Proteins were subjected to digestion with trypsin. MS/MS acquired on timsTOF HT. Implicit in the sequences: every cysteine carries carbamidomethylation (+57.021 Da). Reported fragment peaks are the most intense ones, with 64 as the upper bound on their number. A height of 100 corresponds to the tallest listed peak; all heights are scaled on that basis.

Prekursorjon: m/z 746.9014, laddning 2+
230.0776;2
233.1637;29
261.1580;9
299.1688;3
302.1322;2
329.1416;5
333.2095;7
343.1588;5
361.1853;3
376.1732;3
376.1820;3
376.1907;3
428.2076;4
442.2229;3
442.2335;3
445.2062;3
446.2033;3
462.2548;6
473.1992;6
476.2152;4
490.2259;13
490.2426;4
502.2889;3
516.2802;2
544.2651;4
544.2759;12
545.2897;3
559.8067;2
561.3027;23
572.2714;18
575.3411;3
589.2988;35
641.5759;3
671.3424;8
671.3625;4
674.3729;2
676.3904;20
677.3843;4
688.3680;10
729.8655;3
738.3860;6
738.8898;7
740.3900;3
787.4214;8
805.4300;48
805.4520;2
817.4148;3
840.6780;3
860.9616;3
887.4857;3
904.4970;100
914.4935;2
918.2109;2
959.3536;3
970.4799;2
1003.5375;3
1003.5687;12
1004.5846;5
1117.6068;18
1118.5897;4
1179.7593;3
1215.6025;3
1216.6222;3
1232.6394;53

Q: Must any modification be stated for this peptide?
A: No, none.

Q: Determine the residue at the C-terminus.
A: Lysine (K)

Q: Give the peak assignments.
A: 333.2095 -> y3, 462.2548 -> y4, 575.3411 -> y5, 676.3904 -> y6, 805.4300 -> y7, 904.4970 -> y8, 1003.5687 -> y9, 502.2889 -> y9^2, 1117.6068 -> y10, 1232.6394 -> y11, 261.1580 -> b2, 376.1907 -> b3, 490.2259 -> b4, 589.2988 -> b5, 688.3680 -> b6, 817.4148 -> b7, 787.4214 -> y7-H2O, 887.4857 -> y8-NH3, 1215.6025 -> y11-NH3, 473.1992 -> b4-NH3, 572.2714 -> b5-NH3, 671.3424 -> b6-NH3, 233.1637 -> a2, 561.3027 -> a5, 738.3860 -> precursor-NH3^2, 230.0776 -> internal-DN, 343.1588 -> internal-IDN, 442.2335 -> internal-IDNV, 738.8898 -> precursor-NH3^2 M+1

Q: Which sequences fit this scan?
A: FIDNVVETLESVK (confidence 99%)

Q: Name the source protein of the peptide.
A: Uncharacterized protein (NEF87_004556, A0ABY6I0C3), residues 73 to 85.

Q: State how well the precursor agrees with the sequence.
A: Calc. m/z 746.8983, error +4.1 ppm.

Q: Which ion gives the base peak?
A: At m/z 904.4970 the ion is y8, which denotes the last 8 residues (VETLESVK), charge 1+.

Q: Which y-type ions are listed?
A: y3, y4, y5, y6, y7, y8, y9, y10 and y11.